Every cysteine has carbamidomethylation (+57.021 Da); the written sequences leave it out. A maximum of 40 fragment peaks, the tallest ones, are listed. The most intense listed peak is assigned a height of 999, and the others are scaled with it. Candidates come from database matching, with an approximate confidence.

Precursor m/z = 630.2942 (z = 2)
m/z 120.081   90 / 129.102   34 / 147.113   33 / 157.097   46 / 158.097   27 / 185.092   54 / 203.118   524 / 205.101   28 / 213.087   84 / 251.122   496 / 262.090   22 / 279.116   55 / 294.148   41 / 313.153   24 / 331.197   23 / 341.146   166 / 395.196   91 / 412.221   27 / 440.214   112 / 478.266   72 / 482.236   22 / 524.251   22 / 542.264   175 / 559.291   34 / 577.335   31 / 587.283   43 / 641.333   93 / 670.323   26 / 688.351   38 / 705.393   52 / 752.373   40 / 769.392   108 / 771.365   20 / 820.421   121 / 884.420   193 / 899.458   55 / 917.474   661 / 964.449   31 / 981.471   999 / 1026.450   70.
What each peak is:
| m/z | ion |
|---|---|
| 147.113 | y1+ |
| 294.148 | y2+ |
| 395.196 | y3+ |
| 542.264 | y4+ |
| 641.333 | y5+ |
| 769.392 | y6+ |
| 884.420 | y7+ |
| 981.471 | y8+ |
| 279.116 | b2+ |
| 129.102 | y1-H2O+ |
| 331.197 | y3-CH4SO+ |
| 478.266 | y4-CH4SO+ |
| 524.251 | y4-H2O+ |
| 577.335 | y5-CH4SO+ |
| 705.393 | y6-CH4SO+ |
| 820.421 | y7-CH4SO+ |
| 917.474 | y8-CH4SO+ |
| 964.449 | y8-NH3+ |
| 482.236 | y8-H2O++ |
| 251.122 | a2+ |
| 185.092 | int PD-CO |
| 213.087 | int PD |
| 341.146 | int PDQ |
| 440.214 | int PDQV |
| 587.283 | int PDQVF |
| 120.081 | immonium F |
Potential peptides:
1. FMPDQVFTM(ox)K, 99%
Modifications: oxidation on M9
Formula: C57H86N12O16S2
Theoretical neutral mass: 1258.5726 Da
Error: +1.0 ppm
Matched intensity: 80%
Observed mass: 1258.574 Da

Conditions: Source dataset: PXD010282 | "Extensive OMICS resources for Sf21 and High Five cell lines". The study's record names Spodoptera frugiperda and Trichoplusia ni. Sample conditions: strain: High Five; material: cells; extract: tryptic peptides, high pH reversed-phase prefractionated; method: MaxQuant Andromeda peak list, HCD FTMS. Proteolysis was carried out with trypsin. Note that fragments of known charge are reported as if singly charged.